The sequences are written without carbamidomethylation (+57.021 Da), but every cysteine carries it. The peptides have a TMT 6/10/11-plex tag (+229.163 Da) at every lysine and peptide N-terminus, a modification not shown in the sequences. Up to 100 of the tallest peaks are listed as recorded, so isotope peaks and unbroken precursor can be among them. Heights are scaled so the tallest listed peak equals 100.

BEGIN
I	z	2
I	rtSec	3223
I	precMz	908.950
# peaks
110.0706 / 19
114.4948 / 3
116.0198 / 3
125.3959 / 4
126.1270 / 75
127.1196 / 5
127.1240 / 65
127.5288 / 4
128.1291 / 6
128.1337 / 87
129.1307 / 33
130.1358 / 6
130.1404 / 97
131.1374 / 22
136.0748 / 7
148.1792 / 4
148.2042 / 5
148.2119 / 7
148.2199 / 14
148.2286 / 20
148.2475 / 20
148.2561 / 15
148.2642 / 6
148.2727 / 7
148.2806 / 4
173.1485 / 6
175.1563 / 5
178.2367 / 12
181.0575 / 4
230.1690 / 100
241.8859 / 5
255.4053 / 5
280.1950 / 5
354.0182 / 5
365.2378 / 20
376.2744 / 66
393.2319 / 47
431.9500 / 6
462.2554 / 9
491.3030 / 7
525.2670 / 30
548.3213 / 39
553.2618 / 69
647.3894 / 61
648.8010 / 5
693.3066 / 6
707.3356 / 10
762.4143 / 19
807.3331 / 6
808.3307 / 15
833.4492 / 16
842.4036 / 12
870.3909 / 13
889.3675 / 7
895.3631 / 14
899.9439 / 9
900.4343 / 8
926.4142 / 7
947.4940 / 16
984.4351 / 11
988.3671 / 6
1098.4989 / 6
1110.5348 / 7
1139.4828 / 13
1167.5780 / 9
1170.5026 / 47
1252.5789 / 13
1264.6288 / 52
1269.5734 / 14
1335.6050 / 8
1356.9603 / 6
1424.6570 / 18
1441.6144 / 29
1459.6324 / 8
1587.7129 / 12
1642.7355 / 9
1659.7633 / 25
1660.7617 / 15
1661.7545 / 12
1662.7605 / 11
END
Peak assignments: 376.2744 is y1, 491.3030 is y2, 548.3213 is y3, 647.3894 is y4, 762.4143 is y5, 833.4492 is y6, 947.4940 is y7, 1167.5780 is y9, 1264.6288 is y10, 1424.6570 is y11, 393.2319 is b1, 553.2618 is b2, 707.3356 is b4, 870.3909 is b5, 984.4351 is b6, 1170.5026 is b8, 1269.5734 is b9, 1441.6144 is b11, 365.2378 is a1, 525.2670 is a2, 842.4036 is a5, 899.9439 is p-H2O^2, 900.4343 is p-NH3^2, 136.0748 is imm(Y), 230.1690 is cleaved tag, 126.1270 is reporter ion, 127.1196 is reporter ion, 127.1240 is reporter ion, 128.1291 is reporter ion, 128.1337 is reporter ion, 129.1307 is reporter ion, 130.1358 is reporter ion, 130.1404 is reporter ion, 131.1374 is reporter ion
Interpretation: YCPGYNADVGDK
Chance of being right: 0.99
Modified residues: only the fixed ones
Molecular formula: C74[13C]8H123N17[15N]2O25S
Bond coverage: 11 of 11
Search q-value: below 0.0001
Protein: NADH dehydrogenase [ubiquinone] 1 alpha subcomplex subunit 10, mitochondrial (NDUFA10, A0ABI7X5N5)
Organism: Felis catus
Measured neutral mass: 1815.885 Da
Residues the ladder does not order: none

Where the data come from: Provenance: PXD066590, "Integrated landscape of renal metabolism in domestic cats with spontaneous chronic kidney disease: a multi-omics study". Organism of origin: Felis catus. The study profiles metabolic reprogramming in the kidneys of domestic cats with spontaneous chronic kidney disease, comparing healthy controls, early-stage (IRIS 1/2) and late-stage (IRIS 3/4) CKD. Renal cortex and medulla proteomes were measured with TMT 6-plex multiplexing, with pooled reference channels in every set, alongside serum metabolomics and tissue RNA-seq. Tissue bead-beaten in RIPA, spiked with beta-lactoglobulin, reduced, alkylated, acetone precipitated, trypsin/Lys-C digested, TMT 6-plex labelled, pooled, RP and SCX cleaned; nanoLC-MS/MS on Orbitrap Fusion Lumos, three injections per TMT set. Experimental condition: material: kidney cortex. The proteins were cleaved with trypsin. What were the spectra measured on? Orbitrap Fusion Lumos.